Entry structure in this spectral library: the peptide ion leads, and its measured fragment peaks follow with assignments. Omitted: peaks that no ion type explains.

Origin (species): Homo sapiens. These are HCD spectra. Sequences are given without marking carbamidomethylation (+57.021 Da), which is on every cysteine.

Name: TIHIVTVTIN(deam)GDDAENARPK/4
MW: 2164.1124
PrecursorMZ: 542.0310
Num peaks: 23
110.07 27 immonium H
129.10 22 y(1)-H2O
147.11 24 y(1)
187.14 69 a(2)
215.14 12 b(2)
244.16 21 y(2)
251.15 11 internal IH
352.19 29 b(3)
450.72 9 y(8)^2
465.28 19 b(4)
471.29 11 y(4)
536.75 34 y(10)^2
564.34 10 b(5)
585.34 22 y(5)
585.75 23 y(11)-NH3^2
594.26 100 y(11)^2
647.38 30 b(6)-H2O
650.80 48 y(12)^2
665.39 23 b(6)
701.32 11 y(13)^2
714.38 9 y(6)
785.42 11 y(7)
900.44 10 y(8)
Confidence in the match: 99%

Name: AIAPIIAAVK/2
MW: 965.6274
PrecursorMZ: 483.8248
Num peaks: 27
129.10 5 y(1)-H2O
130.09 3 y(1)-NH3
141.10 8 internal AP-CO
147.11 7 y(1)
157.13 100 a(2)
169.10 9 internal AP
183.15 20 internal PI-CO
185.13 83 b(2)
211.15 17 internal PI
246.18 4 y(2)
256.17 18 b(3)
282.18 7 internal IAP
317.22 7 y(3)
324.23 11 internal PII
353.22 6 b(4)
355.24 4 internal IAAV
356.24 79 y(7)^2
388.26 16 y(4)
391.76 12 y(8)^2
395.27 14 internal IAPI
438.31 5 a(5)
466.31 27 b(5)
501.34 35 y(5)
565.38 10 internal PIIAAV
614.43 27 y(6)
711.48 74 y(7)
782.52 57 y(8)
Confidence in the match: 99%